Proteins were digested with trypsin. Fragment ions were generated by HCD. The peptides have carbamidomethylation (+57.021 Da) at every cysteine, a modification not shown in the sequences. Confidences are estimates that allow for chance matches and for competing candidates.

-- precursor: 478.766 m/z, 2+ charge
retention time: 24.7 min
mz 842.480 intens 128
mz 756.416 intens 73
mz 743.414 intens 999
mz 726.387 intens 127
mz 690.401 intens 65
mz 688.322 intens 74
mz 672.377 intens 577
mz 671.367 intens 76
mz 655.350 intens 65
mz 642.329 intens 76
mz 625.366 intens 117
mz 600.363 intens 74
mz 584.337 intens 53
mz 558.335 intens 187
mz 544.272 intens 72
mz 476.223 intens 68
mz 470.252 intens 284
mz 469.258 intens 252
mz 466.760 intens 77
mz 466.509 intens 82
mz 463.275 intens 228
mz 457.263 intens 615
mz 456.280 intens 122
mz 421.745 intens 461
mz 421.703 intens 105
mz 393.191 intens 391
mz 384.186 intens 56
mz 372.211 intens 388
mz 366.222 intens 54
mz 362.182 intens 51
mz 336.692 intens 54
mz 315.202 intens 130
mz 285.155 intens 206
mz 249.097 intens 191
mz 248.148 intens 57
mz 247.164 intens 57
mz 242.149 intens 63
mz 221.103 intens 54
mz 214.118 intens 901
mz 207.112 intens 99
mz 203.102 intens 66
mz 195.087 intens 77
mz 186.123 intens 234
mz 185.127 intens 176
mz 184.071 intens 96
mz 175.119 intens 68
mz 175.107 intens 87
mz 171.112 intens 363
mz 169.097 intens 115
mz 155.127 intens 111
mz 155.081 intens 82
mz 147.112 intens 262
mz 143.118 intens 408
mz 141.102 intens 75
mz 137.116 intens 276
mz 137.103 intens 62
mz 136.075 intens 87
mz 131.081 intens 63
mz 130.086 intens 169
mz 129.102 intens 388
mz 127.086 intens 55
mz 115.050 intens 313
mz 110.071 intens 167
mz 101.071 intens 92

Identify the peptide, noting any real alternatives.
(+43.01)-AVANSRPAK
Reliability: almost certain

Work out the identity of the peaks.
147.112 y(1) | 315.202 y(3) | 558.335 y(5) | 672.377 y(6) | 336.692 y(6)^2 | 743.414 y(7) | 372.211 y(7)^2 | 842.480 y(8) | 421.745 y(8)^2 | 115.050 b(1) | 214.118 b(2) | 285.155 b(3) | 642.329 b(6) | 129.102 y(1)-18 | 130.086 y(1)-17 | 655.350 y(6)-17 | 726.387 y(7)-17 | 186.123 a(2) | 470.252 parent-17^2 | 141.102 int PA-28 | 143.118 int VA-28 | 169.097 int PA | 171.112 int VA

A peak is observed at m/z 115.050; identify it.
m/z 115.050 = b(1); the first residue (A), charge 1+.

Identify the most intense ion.
The ion observed at m/z 743.414 is y(7). It represents the last 7 residues (ANSRPAK), charge 1+.